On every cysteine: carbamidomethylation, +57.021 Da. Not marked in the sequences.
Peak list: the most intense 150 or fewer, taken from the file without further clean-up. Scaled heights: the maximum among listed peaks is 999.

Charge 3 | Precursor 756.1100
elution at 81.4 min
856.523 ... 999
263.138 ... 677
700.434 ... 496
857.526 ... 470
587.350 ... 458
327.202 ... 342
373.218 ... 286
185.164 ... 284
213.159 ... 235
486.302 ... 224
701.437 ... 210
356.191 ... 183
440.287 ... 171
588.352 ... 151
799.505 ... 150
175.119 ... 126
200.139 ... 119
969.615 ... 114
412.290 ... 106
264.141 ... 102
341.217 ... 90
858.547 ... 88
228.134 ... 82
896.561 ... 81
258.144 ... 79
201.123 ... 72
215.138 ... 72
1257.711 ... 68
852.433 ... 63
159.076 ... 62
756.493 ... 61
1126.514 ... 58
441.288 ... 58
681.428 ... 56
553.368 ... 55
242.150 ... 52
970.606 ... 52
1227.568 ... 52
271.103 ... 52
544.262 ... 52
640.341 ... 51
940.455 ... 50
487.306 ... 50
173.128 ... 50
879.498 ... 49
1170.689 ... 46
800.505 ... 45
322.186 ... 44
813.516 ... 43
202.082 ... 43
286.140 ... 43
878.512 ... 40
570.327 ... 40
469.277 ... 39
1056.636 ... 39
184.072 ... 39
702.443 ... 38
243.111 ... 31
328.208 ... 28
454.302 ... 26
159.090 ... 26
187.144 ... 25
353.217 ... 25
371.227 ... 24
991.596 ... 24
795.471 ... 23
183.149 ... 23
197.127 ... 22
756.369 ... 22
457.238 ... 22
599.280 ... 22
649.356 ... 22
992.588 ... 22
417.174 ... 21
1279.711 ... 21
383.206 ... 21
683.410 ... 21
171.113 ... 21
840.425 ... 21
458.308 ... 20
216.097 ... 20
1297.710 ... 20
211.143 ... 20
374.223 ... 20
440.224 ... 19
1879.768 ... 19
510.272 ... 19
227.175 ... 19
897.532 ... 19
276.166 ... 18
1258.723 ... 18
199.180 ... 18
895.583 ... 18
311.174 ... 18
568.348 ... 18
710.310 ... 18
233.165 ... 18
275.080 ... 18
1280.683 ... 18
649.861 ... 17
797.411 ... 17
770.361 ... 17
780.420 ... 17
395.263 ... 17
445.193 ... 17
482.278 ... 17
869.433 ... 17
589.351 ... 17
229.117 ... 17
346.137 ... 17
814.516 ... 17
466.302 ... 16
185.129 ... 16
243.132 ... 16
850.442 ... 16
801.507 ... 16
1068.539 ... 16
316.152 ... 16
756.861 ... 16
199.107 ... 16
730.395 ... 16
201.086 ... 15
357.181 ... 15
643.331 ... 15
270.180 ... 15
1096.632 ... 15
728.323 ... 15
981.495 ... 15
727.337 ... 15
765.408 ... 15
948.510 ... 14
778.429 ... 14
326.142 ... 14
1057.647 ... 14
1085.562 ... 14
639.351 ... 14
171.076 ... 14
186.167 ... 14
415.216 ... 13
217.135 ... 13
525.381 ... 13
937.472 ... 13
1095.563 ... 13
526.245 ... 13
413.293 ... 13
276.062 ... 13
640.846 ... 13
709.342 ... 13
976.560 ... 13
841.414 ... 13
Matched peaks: y(1) +R (175.119); y(2) +T (276.166); y(3) +P (373.218); y(4) +L (486.302); y(5) +T (587.350); y(6) +I (700.434); y(7) +V (799.505); y(8) +G (856.523); y(9) +I (969.615); y(10) +S (1056.636); y(11) +N (1170.689); y(12) +S (1257.711); b(2) +IV (213.159); b(3) +N (327.202); b(4) +I (440.287); b(5) +L (553.368); b(6) +Q (681.428); b(7) +N (795.471); b(10) +TLS (1096.632); b(12) +NS (1297.710); y(3)-NH3 (356.191); y(4)-NH3 (469.277); y(5)-NH3 (570.327); y(6)-NH3 (683.410); b(8)-H2O (878.512); b(8)-NH3 (879.498); b(9)-H2O (991.596); b(12)-NH3 (1280.683); a(2) (185.164); a(4) (412.290); int. IG (171.113); int. LS-CO (173.128); int. LP-CO (183.149); int. SN-H2O (184.072); int. TL-CO (187.144); int. TL-H2O (197.127); int. PT (199.107); int. IL-CO (199.180); int. NI-CO (200.139); int. LS (201.123); int. SN (202.082); int. LP (211.143); int. TL (215.138); int. NT (216.097); int. IL (227.175); int. NI (228.134); int. LQ (242.150); int. SIG (258.144); int. IGV (270.180); int. NIL (341.217); int. GVIT (371.227); int. LQNT (457.238); a(2) M+1 (186.167); b(3) M+1 (328.208); y(3) M+1 (374.223); a(4) M+1 (413.293); b(4) M+1 (441.288); y(4) M+1 (487.306); y(5) M+1 (588.352); y(5) M+2 (589.351); y(6) M+1 (701.437); y(6) M+2 (702.443); y(7) M+1 (800.505); y(7) M+2 (801.507); y(8) M+1 (857.526); y(10) M+1 (1057.647); y(12) M+1 (1258.723)
Suggested sequence: IVNILQNTLSNSIGVITLPTR
Confidence: confident, 99%
Mods: none | Calculated mass: 2265.3056 Da | Intensity explained: 71% | Protein's organism: Phaeodactylum tricornutum | Observed mass: 2265.308 Da

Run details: The sample under study is from Phaeodactylum tricornutum. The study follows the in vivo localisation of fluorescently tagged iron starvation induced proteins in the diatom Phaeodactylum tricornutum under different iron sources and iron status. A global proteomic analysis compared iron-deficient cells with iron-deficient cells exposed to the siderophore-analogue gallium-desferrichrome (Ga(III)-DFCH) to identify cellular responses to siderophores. Sample conditions: material: cells. Digestion: trypsin. Which instrument? Q Exactive Plus.